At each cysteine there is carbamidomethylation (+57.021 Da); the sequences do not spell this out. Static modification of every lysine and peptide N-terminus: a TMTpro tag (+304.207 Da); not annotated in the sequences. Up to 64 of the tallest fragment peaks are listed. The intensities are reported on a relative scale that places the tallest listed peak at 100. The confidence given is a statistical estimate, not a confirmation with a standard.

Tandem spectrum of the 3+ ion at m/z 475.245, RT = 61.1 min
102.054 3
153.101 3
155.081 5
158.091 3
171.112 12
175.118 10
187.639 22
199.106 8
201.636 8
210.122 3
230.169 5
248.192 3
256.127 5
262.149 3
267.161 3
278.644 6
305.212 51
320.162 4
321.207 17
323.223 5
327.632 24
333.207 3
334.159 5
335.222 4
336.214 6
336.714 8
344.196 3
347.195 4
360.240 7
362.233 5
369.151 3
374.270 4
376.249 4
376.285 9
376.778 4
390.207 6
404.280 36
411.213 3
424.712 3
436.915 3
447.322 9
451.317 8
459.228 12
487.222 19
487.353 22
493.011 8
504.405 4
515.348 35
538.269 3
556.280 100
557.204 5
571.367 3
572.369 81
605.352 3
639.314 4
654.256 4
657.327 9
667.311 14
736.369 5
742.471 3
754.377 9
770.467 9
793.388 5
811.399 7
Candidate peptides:
* PLGPTPS(ph)QSR: 0.95
PTMs: phosphorylation on S7 | Formula: C52[13C]7H100N15[15N]2O21P | Explained intensity: 62% | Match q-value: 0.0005
Annotated peaks: y(5)-H3PO4 at 556.280, b(3) at 572.369, tag ion at 305.212, b(2) at 515.348, y(5)++ at 327.632, a(2) at 487.353, y(4)-H3PO4 at 459.228, int. LG at 171.112, y(1) at 175.118, y(6)-H3PO4 at 657.327, y(7)-H3PO4 at 754.377, b(5) at 770.467, int. PT at 199.106, y(8)-H3PO4 at 811.399, y(5)-H3PO4++ at 278.644, y(3) at 390.207, int. GPT at 256.127, int. GP at 155.081, y(4) at 557.204, y(5) at 654.256, a(1) at 374.270, a(5) at 742.471, y(2) at 262.149, y(1)-NH3 at 158.091, y(6)-H2O++ at 369.151

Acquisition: Conditions of this sample: fraction: 1. Enzymatic digestion was performed using trypsin. Fragmentation mode: HCD.